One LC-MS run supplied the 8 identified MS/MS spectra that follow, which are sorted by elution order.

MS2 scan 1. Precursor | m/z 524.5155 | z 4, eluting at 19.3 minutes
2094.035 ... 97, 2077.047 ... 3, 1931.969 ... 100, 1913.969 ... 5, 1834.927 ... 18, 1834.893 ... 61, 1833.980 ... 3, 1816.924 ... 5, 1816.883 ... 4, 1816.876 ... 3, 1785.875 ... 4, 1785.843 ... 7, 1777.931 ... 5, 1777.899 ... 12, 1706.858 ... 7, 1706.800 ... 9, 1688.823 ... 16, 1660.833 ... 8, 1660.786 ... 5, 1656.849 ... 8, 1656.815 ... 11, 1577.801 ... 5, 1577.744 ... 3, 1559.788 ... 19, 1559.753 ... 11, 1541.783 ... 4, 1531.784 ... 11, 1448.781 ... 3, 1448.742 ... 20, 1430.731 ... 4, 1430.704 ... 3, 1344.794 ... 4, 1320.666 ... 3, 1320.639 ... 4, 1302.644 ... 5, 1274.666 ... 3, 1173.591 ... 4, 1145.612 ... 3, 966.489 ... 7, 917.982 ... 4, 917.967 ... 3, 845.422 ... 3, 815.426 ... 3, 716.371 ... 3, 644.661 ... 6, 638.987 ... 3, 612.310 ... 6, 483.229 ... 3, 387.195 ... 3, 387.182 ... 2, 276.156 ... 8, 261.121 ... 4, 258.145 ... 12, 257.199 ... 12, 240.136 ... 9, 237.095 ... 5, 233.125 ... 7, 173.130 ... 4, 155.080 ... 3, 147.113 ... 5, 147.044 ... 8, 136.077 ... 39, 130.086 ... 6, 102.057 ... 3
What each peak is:
- 147.11: y1 +K
- 276.16: y2 +E
- 1448.74: y11
- 1577.80: y12 +E
- 1777.90: y14 +SI
- 1834.93: y15 +G
- 917.97: y15++
- 612.31: y15+++
- 1931.97: y16 +P
- 966.49: y16++
- 644.66: y16+++
- 261.12: b2 +YP
- 130.09: y1-NH3
- 258.15: y2-H2O
- 387.18: y3-H2O
- 1430.73: y11-H2O
- 716.37: y11-NH3++
- 1559.79: y12-H2O
- 1816.92: y15-H2O
- 1913.97: y16-H2O
- 233.13: a2
- 155.08: int. PG
- 102.06: imm E
- 136.08: imm Y
Peptide candidates:
- YPGSIEVRWFRNGQEEK [very likely]

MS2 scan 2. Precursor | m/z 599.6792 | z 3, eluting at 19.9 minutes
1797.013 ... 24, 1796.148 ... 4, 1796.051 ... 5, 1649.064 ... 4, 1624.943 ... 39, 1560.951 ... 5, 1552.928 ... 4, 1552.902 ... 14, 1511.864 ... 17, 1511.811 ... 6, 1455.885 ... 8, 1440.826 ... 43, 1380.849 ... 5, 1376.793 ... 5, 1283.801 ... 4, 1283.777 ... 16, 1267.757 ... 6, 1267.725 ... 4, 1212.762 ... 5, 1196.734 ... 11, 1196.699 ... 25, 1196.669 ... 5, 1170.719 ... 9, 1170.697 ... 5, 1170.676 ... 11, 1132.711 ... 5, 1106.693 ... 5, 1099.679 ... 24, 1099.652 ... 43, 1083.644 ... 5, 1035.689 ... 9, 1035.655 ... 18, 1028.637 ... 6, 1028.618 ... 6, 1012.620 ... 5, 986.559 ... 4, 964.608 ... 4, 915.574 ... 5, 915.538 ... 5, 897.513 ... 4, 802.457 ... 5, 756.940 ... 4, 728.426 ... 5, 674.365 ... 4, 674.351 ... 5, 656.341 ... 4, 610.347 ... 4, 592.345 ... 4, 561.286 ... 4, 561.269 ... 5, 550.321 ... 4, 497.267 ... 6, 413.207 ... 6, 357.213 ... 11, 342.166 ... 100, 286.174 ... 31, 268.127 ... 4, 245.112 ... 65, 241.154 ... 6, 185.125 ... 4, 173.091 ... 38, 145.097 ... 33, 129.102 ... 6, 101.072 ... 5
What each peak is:
- 245.11: y2 +PE
- 342.17: y3 +P
- 413.21: y4 +A
- 1440.83: y13
- 1511.86: y14 +A
- 1624.94: y15 +L
- 173.09: b2 +TA
- 286.17: b3 +L
- 357.21: b4 +A
- 1455.89: b14
- 728.43: b14++
- 1552.90: b15 +P
- 1560.95: y15-CH4SO
- 145.10: a2
- 1797.01: precursor
- 185.13: int. AL
- 561.27: int. PSTM[Oxidation]K
- 674.35: int. PSTM[Oxidation]KI
Peptide candidates:
- TALAPSTM[Oxidation]KIKIIAPPE [very likely]

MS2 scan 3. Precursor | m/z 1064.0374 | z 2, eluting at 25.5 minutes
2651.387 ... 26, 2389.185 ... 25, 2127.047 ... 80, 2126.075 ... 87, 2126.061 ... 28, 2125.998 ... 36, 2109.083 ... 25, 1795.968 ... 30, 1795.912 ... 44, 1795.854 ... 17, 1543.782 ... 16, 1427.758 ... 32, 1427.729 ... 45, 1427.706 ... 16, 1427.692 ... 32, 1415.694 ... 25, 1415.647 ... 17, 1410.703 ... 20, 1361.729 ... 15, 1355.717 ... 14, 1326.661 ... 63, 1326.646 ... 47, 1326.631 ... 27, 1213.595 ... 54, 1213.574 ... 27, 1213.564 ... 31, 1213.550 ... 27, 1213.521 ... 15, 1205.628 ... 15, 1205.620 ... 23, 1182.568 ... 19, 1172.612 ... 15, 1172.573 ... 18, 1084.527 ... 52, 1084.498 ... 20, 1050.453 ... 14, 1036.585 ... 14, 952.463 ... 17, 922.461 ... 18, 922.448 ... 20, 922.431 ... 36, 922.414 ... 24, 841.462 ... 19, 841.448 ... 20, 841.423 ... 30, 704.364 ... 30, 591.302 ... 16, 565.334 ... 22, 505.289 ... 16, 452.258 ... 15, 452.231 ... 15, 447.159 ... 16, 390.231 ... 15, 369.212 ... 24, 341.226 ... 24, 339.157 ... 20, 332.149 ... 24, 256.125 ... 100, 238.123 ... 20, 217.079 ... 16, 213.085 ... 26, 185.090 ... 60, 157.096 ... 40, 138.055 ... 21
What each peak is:
- 332.15: y3 +PDT
- 447.16: y4 +D
- 922.43: y8
- 1172.57: y10 +HI
- 1415.65: y12 +NE
- 185.09: b2 +SP
- 256.13: b3 +A
- 369.21: b4 +L
- 1205.62: b11
- 1361.73: b12 +R
- 1795.91: b16
- 217.08: y2-H2O
- 238.12: b3-H2O
- 452.26: b5-H2O
- 565.33: b6-H2O
- 1415.69: b13-NH3
- 157.10: a2
- 2127.05: precursor
- 341.23: int. IRA
Peptide candidates:
- SPALTIENEHIRATFDPDT [near certain]

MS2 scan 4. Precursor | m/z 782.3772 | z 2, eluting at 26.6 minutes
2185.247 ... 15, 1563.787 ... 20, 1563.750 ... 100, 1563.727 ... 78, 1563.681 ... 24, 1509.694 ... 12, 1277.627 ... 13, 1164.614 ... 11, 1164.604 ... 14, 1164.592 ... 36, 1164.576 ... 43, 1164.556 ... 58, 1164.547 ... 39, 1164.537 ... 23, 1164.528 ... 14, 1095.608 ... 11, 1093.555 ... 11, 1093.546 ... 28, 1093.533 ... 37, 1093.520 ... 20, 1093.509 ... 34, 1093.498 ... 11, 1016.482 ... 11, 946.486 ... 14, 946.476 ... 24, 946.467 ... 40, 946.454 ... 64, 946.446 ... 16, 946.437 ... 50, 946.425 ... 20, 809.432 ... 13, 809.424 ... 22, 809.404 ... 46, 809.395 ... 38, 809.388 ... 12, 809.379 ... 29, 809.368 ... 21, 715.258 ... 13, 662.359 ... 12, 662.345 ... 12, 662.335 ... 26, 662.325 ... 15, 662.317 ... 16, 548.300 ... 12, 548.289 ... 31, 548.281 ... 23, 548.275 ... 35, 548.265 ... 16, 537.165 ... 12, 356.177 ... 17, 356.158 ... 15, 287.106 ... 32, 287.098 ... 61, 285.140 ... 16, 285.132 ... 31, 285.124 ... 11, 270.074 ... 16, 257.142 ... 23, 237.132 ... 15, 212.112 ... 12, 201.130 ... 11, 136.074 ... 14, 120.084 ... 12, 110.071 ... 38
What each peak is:
- 548.28: y4
- 662.33: y5 +N
- 809.40: y6 +F
- 946.45: y7 +H
- 1093.52: y8 +F
- 1164.56: y9 +A
- 1277.63: y10 +I
- 287.10: b3 +GND
- 270.07: b3-NH3
- 1563.73: precursor
- 356.18: int. AFH
- 110.07: imm H
Peptide candidates:
- GNDIAFHFNPRFE [near certain]

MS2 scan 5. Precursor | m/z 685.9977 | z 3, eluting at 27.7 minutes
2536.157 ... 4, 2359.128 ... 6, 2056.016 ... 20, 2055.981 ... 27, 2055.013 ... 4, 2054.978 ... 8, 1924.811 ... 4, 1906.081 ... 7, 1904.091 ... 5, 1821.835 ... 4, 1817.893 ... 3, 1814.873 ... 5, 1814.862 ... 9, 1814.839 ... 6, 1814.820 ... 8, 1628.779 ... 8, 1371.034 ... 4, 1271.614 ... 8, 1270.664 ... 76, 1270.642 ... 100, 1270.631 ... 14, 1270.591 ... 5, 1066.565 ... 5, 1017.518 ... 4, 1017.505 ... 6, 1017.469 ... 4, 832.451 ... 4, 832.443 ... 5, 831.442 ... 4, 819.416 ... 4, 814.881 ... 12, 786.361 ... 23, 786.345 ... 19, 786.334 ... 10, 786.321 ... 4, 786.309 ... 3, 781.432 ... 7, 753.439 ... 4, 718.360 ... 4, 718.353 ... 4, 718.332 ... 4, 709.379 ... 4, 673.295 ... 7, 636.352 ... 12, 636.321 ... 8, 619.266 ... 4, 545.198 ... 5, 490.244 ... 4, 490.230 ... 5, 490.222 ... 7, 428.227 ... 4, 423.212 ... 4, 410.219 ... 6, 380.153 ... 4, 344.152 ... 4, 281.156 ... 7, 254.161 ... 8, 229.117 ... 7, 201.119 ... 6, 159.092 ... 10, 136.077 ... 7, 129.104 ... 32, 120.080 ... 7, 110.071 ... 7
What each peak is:
- 490.22: y4
- 619.27: y5 +E
- 718.33: y6 +V
- 831.44: y7 +I
- 1017.51: y8 +W
- 1270.66: y10 +PR
- 786.36: y13++ +EGD
- 1628.78: y14 +G
- 814.88: y14++
- 1814.84: y15 +W
- 428.23: b3 +[Acetyl]-AKW
- 786.35: b7
- 344.15: y3-NH3
- 410.22: b3-H2O
- 2055.98: precursor
- 781.43: int. PRWIVE
- 159.09: imm W
Peptide candidates:
- [Acetyl]-AKWGEGDPRWIVEERAD [near certain]

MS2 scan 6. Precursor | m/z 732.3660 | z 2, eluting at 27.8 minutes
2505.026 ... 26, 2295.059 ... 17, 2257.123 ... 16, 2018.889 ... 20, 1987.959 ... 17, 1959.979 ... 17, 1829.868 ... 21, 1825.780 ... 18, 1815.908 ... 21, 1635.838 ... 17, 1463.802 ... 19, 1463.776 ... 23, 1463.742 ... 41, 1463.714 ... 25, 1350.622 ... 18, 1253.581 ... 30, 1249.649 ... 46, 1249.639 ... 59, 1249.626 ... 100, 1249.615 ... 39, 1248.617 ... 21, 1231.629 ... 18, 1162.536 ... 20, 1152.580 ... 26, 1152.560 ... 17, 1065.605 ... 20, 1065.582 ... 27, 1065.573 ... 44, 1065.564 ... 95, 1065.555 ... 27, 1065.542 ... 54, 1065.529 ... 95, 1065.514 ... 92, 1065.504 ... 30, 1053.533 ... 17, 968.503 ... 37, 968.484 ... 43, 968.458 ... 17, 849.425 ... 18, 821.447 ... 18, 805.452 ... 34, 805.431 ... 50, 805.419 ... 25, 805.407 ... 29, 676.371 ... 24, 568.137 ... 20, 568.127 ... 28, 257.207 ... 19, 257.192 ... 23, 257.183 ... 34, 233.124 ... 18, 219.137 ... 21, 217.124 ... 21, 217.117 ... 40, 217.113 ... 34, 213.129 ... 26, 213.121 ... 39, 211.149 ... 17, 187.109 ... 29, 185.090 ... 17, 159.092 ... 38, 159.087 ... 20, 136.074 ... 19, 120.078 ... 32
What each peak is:
- 217.12: y2 +PT
- 676.37: y6
- 805.42: y7 +E
- 968.48: y8 +Y
- 1065.54: y9 +P
- 1152.56: y10 +S
- 1249.63: y11 +P
- 1231.63: y11-H2O
- 187.11: a2
- 1463.71: precursor
- 120.08: imm F
- 136.07: imm Y
Peptide candidates:
- DVPSPYEVRGFPT [near certain]

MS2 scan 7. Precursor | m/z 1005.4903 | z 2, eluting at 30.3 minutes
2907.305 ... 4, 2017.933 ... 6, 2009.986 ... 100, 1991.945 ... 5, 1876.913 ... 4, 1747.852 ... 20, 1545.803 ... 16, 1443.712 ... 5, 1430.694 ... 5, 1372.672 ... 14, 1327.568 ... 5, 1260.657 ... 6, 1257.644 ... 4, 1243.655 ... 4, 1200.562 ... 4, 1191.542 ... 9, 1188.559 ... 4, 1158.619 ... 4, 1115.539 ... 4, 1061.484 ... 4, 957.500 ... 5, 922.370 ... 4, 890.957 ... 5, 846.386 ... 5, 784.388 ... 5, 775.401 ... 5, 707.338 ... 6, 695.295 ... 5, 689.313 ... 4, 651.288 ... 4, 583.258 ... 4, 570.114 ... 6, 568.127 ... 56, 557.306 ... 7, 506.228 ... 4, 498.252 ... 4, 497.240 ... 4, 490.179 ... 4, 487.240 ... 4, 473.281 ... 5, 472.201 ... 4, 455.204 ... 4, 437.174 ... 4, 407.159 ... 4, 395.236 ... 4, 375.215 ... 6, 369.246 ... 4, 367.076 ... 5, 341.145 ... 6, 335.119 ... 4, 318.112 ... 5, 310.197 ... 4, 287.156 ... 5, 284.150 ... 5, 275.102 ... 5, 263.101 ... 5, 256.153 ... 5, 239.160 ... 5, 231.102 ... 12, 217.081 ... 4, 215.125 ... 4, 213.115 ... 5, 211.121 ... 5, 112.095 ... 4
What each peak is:
- 231.10: y2 +PD
- 557.31: y5 +LGR
- 957.50: y9
- 1260.66: y11 +FR
- 1545.80: y14 +VGE
- 1747.85: y16 +SD
- 263.10: b2 +FD
- 1876.91: b17
- 1243.66: y11-NH3
- 1372.67: y12-NH3
Peptide candidates:
- FDSDVGEFRAVTELGRPD [very likely]

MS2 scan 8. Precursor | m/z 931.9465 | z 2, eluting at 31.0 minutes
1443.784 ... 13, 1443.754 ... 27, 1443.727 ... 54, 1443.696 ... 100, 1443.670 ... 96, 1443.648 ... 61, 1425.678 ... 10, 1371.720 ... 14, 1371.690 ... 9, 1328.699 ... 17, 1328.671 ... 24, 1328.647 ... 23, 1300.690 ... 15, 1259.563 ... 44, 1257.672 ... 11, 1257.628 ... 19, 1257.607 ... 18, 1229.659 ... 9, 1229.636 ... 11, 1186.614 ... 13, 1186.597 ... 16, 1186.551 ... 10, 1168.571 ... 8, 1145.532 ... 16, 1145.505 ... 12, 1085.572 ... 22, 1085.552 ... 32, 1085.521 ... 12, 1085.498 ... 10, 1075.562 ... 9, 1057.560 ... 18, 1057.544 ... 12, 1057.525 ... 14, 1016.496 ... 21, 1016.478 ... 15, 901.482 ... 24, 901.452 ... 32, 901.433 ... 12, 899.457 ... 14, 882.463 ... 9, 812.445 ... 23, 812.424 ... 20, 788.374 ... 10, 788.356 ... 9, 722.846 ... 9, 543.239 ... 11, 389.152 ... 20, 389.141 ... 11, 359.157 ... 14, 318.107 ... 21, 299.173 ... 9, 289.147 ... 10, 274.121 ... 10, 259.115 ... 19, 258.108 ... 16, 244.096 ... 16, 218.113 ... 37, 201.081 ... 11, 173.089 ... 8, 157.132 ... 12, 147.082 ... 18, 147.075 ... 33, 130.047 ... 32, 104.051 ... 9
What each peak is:
- 147.08: y1 +Q
- 218.11: y2 +A
- 289.15: y3 +A
- 299.17: b3 +ALN
- 543.24: b5 +ED
- 812.42: b7 +LR
- 899.46: b8 +S
- 1085.55: b9 +W
- 1186.60: b10 +T
- 1257.63: b11 +A
- 1328.67: b12 +A
- 1443.70: b13 +D
- 130.05: y1-NH3
- 201.08: y2-NH3
- 1168.57: b10-H2O
- 1425.68: b13-H2O
- 157.13: a2
- 1057.54: a9
- 1229.64: a11
- 258.11: int. AAD
- 274.12: int. MAA
- 318.11: int. ADM
- 359.16: int. TAAD
- 389.15: int. AADM
- 104.05: imm M
Peptide candidates:
- ALNEDLRSWTAADMAAQ [near certain]

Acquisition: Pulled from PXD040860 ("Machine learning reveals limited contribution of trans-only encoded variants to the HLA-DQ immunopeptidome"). This sample is of Homo sapiens origin. Recorded for this sample: run type: fraction series; strain: IHW09100; material: HLA-homozygous B lymphoblastoid cells; medium: RPMI with 15% fetal bovine serum and sodium pyruvate; extract: HLA-DQ-bound peptides (SPVL3 antibody affinity eluate); fraction: RP-HPLC fraction 22. The experiment did not involve protease digestion of the sample. Instrument | TripleTOF 5600.